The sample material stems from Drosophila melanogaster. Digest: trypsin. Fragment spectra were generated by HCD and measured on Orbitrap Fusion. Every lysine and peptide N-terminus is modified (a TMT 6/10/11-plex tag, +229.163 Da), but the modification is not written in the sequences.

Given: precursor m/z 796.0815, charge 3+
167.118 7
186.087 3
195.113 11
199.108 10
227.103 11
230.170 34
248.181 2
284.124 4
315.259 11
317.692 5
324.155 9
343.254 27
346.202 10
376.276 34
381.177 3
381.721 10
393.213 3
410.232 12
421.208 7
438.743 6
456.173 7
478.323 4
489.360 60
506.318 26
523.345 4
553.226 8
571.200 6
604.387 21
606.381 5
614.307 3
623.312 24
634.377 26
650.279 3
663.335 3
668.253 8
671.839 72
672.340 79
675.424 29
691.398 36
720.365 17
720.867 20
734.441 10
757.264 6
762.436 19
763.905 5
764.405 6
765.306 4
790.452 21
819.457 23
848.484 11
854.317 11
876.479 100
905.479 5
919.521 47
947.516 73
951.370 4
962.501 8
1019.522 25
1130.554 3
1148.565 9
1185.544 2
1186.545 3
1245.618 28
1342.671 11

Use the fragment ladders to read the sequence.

The neutral mass of the precursor (m/z 796.0815, 3+) is 2385.223 Da.

Starting from water plus a proton (19.018), the y series reads from the C-terminus:
y1 376.276: +357.258 = K(+229.16)
y2 489.360: +113.084 = L/I
y3 604.387: +115.027 = D
y4 675.424: +71.037 = A
y5 790.452: +115.028 = D
y6 905.479: +115.027 = D
y7 962.501: +57.022 = G
y8 1019.522: +57.021 = G
y9 1148.565: +129.043 = E
y10 1245.618: +97.053 = P
y11 1342.671: +97.053 = P
Whole peptide (MH+) minus the last y ion: 1043.56 = a gap of unknown composition

b series | from N-terminus | start H+ (1.007):
b1 343.254: +342.247 = L/I with the terminal +229.16
b2 506.318: +163.064 = Y
b3 634.377: +128.059 = Q
b4 691.398: +57.021 = G
b5 762.436: +71.038 = A
b6 819.457: +57.021 = G
b7 876.479: +57.022 = G
b8 947.516: +71.037 = A

b 947.516 plus y 1342.671 differs from the neutral mass plus two protons by 97.05 = P

Spectrum assigned to LYQGAGGAPPPEGGDDADLK (calc. 2385.222 Da). The steps do not tell L from I, so the letters chosen there are not shown by the ladders.

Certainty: confident, 99%
Assignments: 167.12 is int. PP-28 | 186.09 is int. QG | 195.11 is int. PP | 199.11 is int. PE-28 | 227.10 is int. PE | 230.17 is tag ion | 284.12 is int. PEG | 315.26 is a1 | 324.16 is int. PPE | 343.25 is b1 | 376.28 is y1 | 381.18 is int. PPEG | 421.21 is int. PPPE | 456.17 is int. PEGGD | 478.32 is a2 | 489.36 is y2 | 506.32 is b2 | 553.23 is int. PPEGGD | 571.20 is int. PEGGDD | 604.39 is y3 | 606.38 is a3 | 614.31 is y10-18^2+ | 623.31 is y10^2+ | 634.38 is b3 | 671.84 is y11^2+ | 672.34 is y11^2+ 13C | 675.42 is y4 | 691.40 is b4 | 720.37 is y12^2+ | 720.87 is y12^2+ 13C | 734.44 is a5 | 762.44 is b5 | 790.45 is y5 | 819.46 is b6 | 848.48 is a7 | 876.48 is b7 | 905.48 is y6 | 919.52 is a8 | 947.52 is b8 | 962.50 is y7 | 1019.52 is y8 | 1130.55 is y9-18 | 1148.57 is y9 | 1245.62 is y10 | 1342.67 is y11